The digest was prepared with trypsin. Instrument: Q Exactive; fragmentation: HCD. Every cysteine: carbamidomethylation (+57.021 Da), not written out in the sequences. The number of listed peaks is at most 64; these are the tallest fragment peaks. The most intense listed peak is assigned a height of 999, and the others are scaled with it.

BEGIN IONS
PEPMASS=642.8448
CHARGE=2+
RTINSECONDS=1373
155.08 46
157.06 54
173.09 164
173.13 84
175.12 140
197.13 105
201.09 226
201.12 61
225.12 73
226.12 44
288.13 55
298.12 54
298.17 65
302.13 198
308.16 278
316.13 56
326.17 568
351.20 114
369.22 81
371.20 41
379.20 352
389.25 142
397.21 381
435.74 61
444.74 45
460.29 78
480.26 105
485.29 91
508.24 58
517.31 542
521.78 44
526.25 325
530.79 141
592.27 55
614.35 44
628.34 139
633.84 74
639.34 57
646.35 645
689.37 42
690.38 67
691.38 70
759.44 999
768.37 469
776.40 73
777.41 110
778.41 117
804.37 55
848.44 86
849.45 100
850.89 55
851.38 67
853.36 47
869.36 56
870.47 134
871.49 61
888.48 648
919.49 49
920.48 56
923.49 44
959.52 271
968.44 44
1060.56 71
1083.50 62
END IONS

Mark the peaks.
389.25,y4
460.29,y5
517.31,y6
646.35,y7
759.44,y8
888.48,y9
444.74,y9 2+
959.52,y10
480.26,y10 2+
1060.56,y11
530.79,y11 2+
225.12,b2
326.17,b3
397.21,b4
526.25,b5
639.34,b6
628.34,y7-H2O
870.47,y9-H2O
435.74,y9-H2O 2+
521.78,y11-H2O 2+
308.16,b3-H2O
379.20,b4-H2O
508.24,b5-H2O
197.13,a2
298.17,a3
633.84,p-H2O 2+
155.08,internal TA-H2O
173.09,internal TA
201.09,internal AE
302.13,internal TAE

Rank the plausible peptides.
[Gln->pyro-Glu]-QLTAELEGAGGKK
Est. probability: 99%
Runners-up: none

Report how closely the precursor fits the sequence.
Theoretical m/z 642.8433; mass error +2.3 ppm.

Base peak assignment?
m/z: 759.44 | Ion: y8 | Description: the last 8 residues (LEGAGGKK), charge 1+